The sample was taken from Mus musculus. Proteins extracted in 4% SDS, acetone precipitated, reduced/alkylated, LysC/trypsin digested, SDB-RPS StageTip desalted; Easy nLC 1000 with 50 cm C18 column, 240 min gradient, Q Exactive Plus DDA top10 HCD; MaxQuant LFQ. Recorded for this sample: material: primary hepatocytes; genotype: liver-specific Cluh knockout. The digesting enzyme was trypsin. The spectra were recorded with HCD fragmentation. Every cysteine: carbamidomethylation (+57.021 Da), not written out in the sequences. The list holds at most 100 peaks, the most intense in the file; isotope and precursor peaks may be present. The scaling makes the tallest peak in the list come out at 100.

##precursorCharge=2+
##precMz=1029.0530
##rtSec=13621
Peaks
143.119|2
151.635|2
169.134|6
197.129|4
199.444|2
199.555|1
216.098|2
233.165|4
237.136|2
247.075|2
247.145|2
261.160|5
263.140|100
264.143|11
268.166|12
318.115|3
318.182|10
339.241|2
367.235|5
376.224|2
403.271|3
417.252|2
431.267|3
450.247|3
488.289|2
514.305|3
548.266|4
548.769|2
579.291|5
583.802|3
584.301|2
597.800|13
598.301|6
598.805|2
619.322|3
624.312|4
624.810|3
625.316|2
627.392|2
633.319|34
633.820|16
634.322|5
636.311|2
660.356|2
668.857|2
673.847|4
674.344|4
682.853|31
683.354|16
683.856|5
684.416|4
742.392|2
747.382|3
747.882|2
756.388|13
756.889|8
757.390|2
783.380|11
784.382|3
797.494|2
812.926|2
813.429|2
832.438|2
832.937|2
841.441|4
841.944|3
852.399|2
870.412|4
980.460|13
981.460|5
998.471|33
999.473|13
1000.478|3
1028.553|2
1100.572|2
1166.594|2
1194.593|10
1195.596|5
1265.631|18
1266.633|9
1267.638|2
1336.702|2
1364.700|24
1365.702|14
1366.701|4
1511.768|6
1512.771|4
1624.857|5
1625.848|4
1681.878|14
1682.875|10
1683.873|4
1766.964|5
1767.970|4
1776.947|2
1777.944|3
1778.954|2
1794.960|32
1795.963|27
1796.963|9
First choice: HVNVEGFSQPVAVFLGIPF
Reliability: 90%
PTMs: none; Elemental formula: C99H145N23O25; Share of listed intensity explained: 94%; Backbone bonds with an ion: 15 of 18; From protein: Carboxylesterase 1F (Ces1f, Q91WU0); Location: 37-55; Measured neutral mass: 2056.091 Da; Cleavage: one end was not made by the enzyme; Order not fixed by the main ion series: H1-V2, N3-V4, P18-F19
What each peak is:
* 263.140 = y2
* 376.224 = y3
* 237.136 = b2
* 450.247 = b4
* 579.291 = b5
* 636.311 = b6
* 783.380 = b7
* 870.412 = b8
* 998.471 = b9
* 548.266 = b10^2+
* 1194.593 = b11
* 597.800 = b11^2+
* 1265.631 = b12
* 633.319 = b12^2+
* 1364.700 = b13
* 682.853 = b13^2+
* 1511.768 = b14
* 756.388 = b14^2+
* 1624.857 = b15
* 812.926 = b15^2+
* 1681.878 = b16
* 841.441 = b16^2+
* 1794.960 = b17
* 852.399 = b8-18
* 980.460 = b9-18
* 624.312 = b12-18^2+
* 673.847 = b13-18^2+
* 747.382 = b14-18^2+
* 832.438 = b16-18^2+
* 1776.947 = b17-18
* 1777.944 = b17-17
* 1166.594 = a11
* 1336.702 = a13
* 1766.964 = a17
* 169.134 = internal PV-28
* 197.129 = internal PV
* 216.098 = internal SQ
* 233.165 = internal FL-28
* 247.145 = internal VF
* 261.160 = internal FL
* 268.166 = internal PVA
* 318.182 = internal AVF
* 367.235 = internal PVAV
* 417.252 = internal VAVF
* 431.267 = internal AVFL
* 514.305 = internal PVAVF
* 627.392 = internal PVAVFL
* 264.143 = y2 iso1
* 548.769 = b10^2+ iso1
* 598.301 = b11^2+ iso1
* 598.805 = b11^2+ iso2
* 624.810 = b12-18^2+ iso1
* 625.316 = b12-18^2+ iso2
* 633.820 = b12^2+ iso1
* 634.322 = b12^2+ iso2
* 674.344 = b13-18^2+ iso1
* 683.354 = b13^2+ iso1
* 683.856 = b13^2+ iso2
* 747.882 = b14-18^2+ iso1
* 756.889 = b14^2+ iso1
* 757.390 = b14^2+ iso2
* 784.382 = b7 iso1
* 813.429 = b15^2+ iso1
* 832.937 = b16-18^2+ iso1
* 841.944 = b16^2+ iso1
* 981.460 = b9-18 iso1
* 999.473 = b9 iso1
* 1000.478 = b9 iso2
* 1195.596 = b11 iso1
* 1266.633 = b12 iso1
* 1267.638 = b12 iso2
* 1365.702 = b13 iso1
* 1366.701 = b13 iso2
* 1512.771 = b14 iso1
* 1625.848 = b15 iso1
* 1682.875 = b16 iso1
* 1683.873 = b16 iso2
* 1767.970 = a17 iso1
* 1778.954 = b17-17 iso1
* 1795.963 = b17 iso1
* 1796.963 = b17 iso2